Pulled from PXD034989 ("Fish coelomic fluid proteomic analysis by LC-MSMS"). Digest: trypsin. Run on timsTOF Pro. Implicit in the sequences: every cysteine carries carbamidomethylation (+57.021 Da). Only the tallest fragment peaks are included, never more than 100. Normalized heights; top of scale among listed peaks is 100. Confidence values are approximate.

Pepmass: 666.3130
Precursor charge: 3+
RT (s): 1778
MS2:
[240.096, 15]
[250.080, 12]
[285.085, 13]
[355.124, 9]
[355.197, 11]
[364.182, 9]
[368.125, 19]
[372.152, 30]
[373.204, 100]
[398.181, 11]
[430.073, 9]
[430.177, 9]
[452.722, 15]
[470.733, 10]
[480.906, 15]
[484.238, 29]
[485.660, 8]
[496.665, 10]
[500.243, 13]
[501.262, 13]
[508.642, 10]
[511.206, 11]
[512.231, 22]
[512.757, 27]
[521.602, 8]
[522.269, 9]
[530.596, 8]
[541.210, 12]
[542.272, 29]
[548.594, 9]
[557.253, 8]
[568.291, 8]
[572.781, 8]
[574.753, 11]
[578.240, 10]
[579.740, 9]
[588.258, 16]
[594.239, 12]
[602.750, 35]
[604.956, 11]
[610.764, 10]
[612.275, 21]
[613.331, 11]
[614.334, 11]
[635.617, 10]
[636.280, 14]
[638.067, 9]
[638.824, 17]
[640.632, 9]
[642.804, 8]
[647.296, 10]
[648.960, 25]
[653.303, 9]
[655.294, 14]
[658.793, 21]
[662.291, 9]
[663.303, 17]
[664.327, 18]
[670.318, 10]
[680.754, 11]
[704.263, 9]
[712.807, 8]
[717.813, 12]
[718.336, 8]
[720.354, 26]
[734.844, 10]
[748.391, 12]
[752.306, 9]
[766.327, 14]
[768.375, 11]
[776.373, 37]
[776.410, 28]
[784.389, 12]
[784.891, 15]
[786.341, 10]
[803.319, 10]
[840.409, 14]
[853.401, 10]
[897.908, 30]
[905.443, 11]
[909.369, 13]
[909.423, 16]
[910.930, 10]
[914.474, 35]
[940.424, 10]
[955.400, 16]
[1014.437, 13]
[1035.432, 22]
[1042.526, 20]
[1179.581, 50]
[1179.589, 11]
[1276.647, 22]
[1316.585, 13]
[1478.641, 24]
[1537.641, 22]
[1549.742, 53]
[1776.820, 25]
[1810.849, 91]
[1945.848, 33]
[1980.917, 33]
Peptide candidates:
1. WDQQYPHQHIYQPEK (99%)
Modified residues: none; Elemental formula: C92H125N25O26; Share of listed intensity explained: 40%; Backbone bonds with an ion: 11 of 14; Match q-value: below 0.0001; Neutral mass: 1995.917 Da; Order taken from the database: D2-Q3, P13-K15
Interpreted peaks: y3-H2O+ = 355.197, DQQ internal = 372.152, y3+ = 373.204, YPH internal = 398.181, b3+ = 430.177, y4-NH3+ = 484.238, y4+ = 501.262, y8-H2O++ = 512.757, b4-NH3+ = 541.210, QHIY internal = 542.272, b9++ = 610.764, y10++ = 638.824, y5-NH3+ = 647.296, b10-NH3++ = 658.793, y5+ = 664.327, b5-NH3+ = 704.263, y11++ = 720.354, y12++ = 784.389, y12++ M+1 = 784.891, y7+ = 914.474, b7+ = 955.400, y8+ = 1042.526, y9+ = 1179.589, y10+ = 1276.647, b10-NH3+ = 1316.585, b11-H2O+ = 1478.641, y12-H2O+ = 1549.742, y14+ = 1810.849